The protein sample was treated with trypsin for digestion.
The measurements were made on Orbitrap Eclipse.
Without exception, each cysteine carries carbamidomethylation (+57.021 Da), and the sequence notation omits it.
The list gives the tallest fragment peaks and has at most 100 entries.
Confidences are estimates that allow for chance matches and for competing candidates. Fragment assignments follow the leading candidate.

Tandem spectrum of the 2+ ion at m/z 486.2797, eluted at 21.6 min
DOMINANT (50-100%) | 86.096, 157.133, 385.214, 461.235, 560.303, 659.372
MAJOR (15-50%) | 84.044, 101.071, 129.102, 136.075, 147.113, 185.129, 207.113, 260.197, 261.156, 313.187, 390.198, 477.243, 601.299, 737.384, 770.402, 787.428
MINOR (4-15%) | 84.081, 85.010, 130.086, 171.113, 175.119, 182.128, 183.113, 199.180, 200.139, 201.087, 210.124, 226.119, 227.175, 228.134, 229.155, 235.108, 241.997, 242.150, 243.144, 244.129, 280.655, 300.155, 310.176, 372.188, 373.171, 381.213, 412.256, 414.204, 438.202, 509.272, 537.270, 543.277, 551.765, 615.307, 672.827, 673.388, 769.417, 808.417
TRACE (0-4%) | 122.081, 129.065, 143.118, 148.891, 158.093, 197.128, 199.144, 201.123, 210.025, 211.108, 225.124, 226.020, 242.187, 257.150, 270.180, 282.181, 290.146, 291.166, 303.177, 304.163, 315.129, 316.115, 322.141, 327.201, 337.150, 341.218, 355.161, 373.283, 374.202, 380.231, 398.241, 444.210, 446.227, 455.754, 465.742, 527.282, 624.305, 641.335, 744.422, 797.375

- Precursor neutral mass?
  970.545 Da. Working: subtract the proton mass 1.00728 from the m/z, then multiply by 2.

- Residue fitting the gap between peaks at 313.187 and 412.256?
  Between the peaks lies a gap of 99.069, matching valine (V), for which the residue mass is 99.068.

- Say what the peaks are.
  147.11 y1 +K | 261.16 y2 +N | 390.20 y3 +E | 461.24 y4 +A | 560.30 y5 +V | 280.66 y5++ | 659.37 y6 +V | 787.43 y7 +Q | 185.13 b2 +AL | 313.19 b3 +Q | 412.26 b4 +V | 129.10 y1-H2O | 130.09 y1-NH3 | 243.14 y2-H2O | 244.13 y2-NH3 | 372.19 y3-H2O | 373.17 y3-NH3 | 444.21 y4-NH3 | 543.28 y5-NH3 | 769.42 y7-H2O | 770.40 y7-NH3 | 385.21 y7-H2O++ | 808.42 b8-NH3 | 157.13 a2 | 143.12 VA-CO internal | 171.11 VA internal | 199.14 VV internal | 200.14 QV-CO internal | 201.09 AE internal | 228.13 QV internal | 242.15 LQ internal | 270.18 VVA internal | 300.16 VAE internal | 315.13 AEN internal | 327.20 QVV internal | 341.22 LQV internal | 398.24 QVVA internal | 84.04 Imm-E-H2O | 84.08 Imm-K-NH3 | 86.10 Imm-L/I | 101.07 Imm-Q

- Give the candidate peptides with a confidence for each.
  ALQVVAENK
Probability: 0.99
Alternatives: n/a
Probable co-eluting peptide: YASLVM(ox)SGK, 2+, precursor 486.25. Ions: 235.11 b2 | 291.17 y3 | 322.14 b3 | 438.20 y4 | 537.27 y5 | 737.38 y7